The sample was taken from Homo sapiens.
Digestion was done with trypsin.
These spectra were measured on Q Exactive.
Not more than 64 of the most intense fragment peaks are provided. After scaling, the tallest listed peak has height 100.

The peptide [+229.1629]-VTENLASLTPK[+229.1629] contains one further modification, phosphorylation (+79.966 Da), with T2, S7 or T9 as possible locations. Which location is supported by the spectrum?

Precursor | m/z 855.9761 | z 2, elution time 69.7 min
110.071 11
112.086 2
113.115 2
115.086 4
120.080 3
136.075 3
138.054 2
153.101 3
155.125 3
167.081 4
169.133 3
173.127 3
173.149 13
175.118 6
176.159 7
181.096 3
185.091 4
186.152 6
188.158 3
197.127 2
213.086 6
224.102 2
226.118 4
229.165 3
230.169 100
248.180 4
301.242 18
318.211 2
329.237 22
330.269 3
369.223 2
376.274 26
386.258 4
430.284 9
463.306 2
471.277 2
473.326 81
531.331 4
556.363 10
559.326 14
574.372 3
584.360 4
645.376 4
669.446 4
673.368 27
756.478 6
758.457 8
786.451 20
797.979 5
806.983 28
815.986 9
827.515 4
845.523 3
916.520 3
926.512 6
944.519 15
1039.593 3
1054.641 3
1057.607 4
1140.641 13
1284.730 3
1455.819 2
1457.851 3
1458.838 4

Modification site T9, peptide [+229.1629]-VTENLASLT[+79.9663]PK[+229.1629]. Placement on T9 fits b7 at 944.519 and b8 at 1057.607; placement on S7 does not. Checked against b4 at 673.368, b5 at 786.451 and b7 at 944.519: T9 fits, no fit for T2.

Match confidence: near certain
Assignments: 376.274 (y1) | 473.326 (y2) | 329.237 (b1) | 430.284 (b2) | 559.326 (b3) | 673.368 (b4) | 786.451 (b5) | 944.519 (b7) | 1057.607 (b8) | 556.363 (y3-H3PO4) | 669.446 (y4-H3PO4) | 756.478 (y5-H3PO4) | 827.515 (y6-H3PO4) | 1054.641 (y8-H3PO4) | 1284.730 (y10-H3PO4) | 926.512 (b7-H2O) | 1039.593 (b8-H2O) | 1140.641 (b9-H3PO4) | 301.242 (a1) | 531.331 (a3) | 645.376 (a4) | 758.457 (a5) | 916.520 (a7) | 806.983 (precursor-H3PO4++) | 230.169 (intact tag)